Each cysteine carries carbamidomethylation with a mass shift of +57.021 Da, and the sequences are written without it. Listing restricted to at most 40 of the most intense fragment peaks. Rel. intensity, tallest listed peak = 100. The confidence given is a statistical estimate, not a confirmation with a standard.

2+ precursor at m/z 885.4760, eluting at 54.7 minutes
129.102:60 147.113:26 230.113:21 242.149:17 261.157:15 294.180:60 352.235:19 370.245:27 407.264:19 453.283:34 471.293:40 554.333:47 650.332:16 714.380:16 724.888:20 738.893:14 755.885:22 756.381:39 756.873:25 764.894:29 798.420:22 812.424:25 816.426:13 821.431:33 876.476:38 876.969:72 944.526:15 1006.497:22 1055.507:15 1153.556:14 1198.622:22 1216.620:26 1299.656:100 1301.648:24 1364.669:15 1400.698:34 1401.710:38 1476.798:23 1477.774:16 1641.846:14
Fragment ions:
147.113	y1
294.180	y2
407.264	y3
554.333	y4
816.426	y6
944.526	y7
1299.656	y10
650.332	y10^2+
1400.698	y11
764.894	y12^2+
1641.846	y13
821.431	y13^2+
370.245	b3
471.293	b4
1216.620	b10
738.893	b12^2+
812.424	b13^2+
129.102	y1-18
798.420	y6-18
755.885	y12-18^2+
756.381	y12-17^2+
352.235	b3-18
453.283	b4-18
1198.622	b10-18
876.476	precursor-18^2+
876.969	precursor-17^2+
230.113	internal-QT
242.149	internal-LQ
261.157	internal-FL
1401.710	y11 isotope
Putative IDs: {"KLQTPEEKFDFLFK": "almost certain"}
Formula: C85H128N18O23; Calculated monoisotopic mass: 1768.9400 Da; From protein: Beta-taxilin (TXLNB, Q8N3L3); Species: Homo sapiens; Neutral mass: 1768.937 Da

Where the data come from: Source species: Homo sapiens. Spectra were acquired by HCD fragmentation.